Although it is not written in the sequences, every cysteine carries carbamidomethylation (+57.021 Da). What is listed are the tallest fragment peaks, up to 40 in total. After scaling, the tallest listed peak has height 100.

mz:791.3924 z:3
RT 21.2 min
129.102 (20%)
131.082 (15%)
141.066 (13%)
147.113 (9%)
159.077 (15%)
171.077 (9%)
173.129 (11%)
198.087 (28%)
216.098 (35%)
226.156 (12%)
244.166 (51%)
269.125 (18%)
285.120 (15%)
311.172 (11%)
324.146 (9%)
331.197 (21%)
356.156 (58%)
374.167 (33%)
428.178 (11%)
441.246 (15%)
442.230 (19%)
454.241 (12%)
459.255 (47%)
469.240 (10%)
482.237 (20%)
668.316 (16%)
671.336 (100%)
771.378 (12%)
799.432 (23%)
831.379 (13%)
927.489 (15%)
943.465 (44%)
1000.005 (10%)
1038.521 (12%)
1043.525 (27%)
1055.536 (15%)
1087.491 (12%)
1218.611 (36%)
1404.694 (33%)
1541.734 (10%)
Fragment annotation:
129.102 → y1-18
131.082 → a2
141.066 → b2-18
147.113 → y1
159.077 → b2
198.087 → int. SQ-18
216.098 → int. SQ
226.156 → y2-18
244.166 → y2
269.125 → b3-18
324.146 → int. HW
331.197 → y3
356.156 → b4-18
374.167 → b4
428.178 → int. PDQS
441.246 → y4-18
442.230 → y4-17
459.255 → y4
469.240 → b5-18
671.336 → y6
771.378 → y12^2+
799.432 → y7
927.489 → y8
943.465 → y16^2+
1000.005 → y17^2+
1038.521 → y9-17
1043.525 → y18^2+
1055.536 → y9
1218.611 → y10
1404.694 → y11
1541.734 → y12
Match: ASQSIGSSLHWYQQKPDQSPK (prob. 0.99)
Theoretical neutral mass: 2371.1557 Da
Precursor error: -0.1 ppm
Observed mass: 2371.155 Da
Residues the ladder does not order: A1-S2, G6-L9, P16-D17

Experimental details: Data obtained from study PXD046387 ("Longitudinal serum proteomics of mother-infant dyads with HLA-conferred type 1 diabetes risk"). Taxon: Homo sapiens. Enzyme: trypsin. The measurements used Q Exactive HF as the mass spectrometer and HCD for fragmentation.